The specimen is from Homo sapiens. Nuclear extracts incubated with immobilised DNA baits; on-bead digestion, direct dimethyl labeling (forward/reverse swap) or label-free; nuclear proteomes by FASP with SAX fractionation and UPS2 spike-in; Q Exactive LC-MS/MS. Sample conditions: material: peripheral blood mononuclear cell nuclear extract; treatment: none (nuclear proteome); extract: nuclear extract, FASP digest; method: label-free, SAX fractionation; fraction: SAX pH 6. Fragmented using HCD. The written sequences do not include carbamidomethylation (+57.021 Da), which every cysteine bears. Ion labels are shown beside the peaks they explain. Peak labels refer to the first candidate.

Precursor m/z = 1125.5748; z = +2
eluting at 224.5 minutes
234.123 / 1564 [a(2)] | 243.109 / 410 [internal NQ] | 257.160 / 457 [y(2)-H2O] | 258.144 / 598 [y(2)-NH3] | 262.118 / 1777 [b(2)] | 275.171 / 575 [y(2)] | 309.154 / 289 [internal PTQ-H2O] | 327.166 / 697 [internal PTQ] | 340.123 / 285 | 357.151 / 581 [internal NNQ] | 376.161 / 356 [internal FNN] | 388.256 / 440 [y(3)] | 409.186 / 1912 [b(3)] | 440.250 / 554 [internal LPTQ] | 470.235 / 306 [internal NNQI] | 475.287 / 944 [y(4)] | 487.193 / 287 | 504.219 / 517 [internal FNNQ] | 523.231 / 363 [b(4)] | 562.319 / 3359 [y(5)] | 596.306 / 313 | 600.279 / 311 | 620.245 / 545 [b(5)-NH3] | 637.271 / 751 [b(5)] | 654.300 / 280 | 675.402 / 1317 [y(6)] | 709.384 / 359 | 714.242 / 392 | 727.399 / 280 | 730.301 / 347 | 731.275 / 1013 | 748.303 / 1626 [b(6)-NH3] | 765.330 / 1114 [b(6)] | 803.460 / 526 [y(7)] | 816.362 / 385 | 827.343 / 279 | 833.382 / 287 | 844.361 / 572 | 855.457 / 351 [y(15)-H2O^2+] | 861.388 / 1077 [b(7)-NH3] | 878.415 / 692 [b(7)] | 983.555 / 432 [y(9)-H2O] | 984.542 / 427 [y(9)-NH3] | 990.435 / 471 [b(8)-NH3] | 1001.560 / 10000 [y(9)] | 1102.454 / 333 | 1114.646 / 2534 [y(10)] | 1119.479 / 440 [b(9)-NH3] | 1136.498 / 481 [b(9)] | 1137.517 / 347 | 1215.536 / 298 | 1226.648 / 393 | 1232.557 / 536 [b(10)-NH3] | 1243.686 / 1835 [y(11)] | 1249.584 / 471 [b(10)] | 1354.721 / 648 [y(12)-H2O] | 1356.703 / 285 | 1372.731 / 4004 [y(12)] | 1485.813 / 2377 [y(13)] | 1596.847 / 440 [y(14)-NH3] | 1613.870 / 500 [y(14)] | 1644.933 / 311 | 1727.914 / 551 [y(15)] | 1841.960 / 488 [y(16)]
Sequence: NFFNNQIEELPTQISSLQK (almost certain, 99%)
Formula: C100H156N26O33
Error: +1.0 ppm
Share of listed intensity explained: 87%
Bonds covered: 15 of 18
Observed mass: 2249.135 Da